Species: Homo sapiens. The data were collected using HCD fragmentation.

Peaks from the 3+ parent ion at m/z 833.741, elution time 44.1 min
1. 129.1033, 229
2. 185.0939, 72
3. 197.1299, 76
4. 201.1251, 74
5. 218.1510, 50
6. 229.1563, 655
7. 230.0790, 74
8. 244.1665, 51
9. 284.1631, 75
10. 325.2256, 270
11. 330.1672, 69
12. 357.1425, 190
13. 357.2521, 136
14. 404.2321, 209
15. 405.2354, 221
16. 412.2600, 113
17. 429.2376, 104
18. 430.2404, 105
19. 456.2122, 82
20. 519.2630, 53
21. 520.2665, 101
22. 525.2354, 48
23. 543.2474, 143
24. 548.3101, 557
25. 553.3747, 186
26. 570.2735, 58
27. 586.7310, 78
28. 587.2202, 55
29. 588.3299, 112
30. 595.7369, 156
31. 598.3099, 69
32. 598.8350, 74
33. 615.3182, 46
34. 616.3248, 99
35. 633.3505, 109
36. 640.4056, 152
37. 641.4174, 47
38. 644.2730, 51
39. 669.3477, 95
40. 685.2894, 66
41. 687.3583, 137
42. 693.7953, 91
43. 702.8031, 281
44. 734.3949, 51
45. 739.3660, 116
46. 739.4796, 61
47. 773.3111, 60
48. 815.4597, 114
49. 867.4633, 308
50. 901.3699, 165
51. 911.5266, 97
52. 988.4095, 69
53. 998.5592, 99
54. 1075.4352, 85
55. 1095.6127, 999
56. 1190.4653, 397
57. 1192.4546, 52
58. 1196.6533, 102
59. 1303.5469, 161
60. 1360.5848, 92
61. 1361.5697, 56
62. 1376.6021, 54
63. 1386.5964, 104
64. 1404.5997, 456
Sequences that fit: {"DNEEREQSSDLTPSGDVSPVKPL": "99%"}
Elemental formula: C103H167N29O43
Intensity explained: 70%
From protein: Microprocessor complex subunit DGCR8 (DGCR8, Q8WYQ5)
Residues: 360-382
Neutral mass: 2498.201 Da
Order not fixed by the main ion series: D1-N2, E3-R5, G15-D16, P19-V20, P22-L23
Identified fragments: int(PS) = 185.0939, int(PV) = 197.1299, y2+ = 229.1563, b2+ = 230.0790, int(VSP) = 284.1631, int(PVK) = 325.2256, int(DLT) = 330.1672, int(PSGD) = 357.1425, y3+ = 357.2521, int(SPVK) = 412.2600, int(PSGDV) = 456.2122, int(PSGDVS) = 543.2474, y11++ = 548.3101, y5+ = 553.3747, b10-H2O++ = 586.7310, b10-NH3++ = 587.2202, b10++ = 595.7369, y12++ = 598.8350, y6+ = 640.4056, b5+ = 644.2730, b12-H2O++ = 693.7953, b12++ = 702.8031, y7+ = 739.4796, b6+ = 773.3111, b7+ = 901.3699, y9+ = 911.5266, b8+ = 988.4095, y10+ = 998.5592, b9+ = 1075.4352, y11+ = 1095.6127, b10+ = 1190.4653, y12+ = 1196.6533, b11+ = 1303.5469, a12+ = 1376.6021, b12-H2O+ = 1386.5964, b12+ = 1404.5997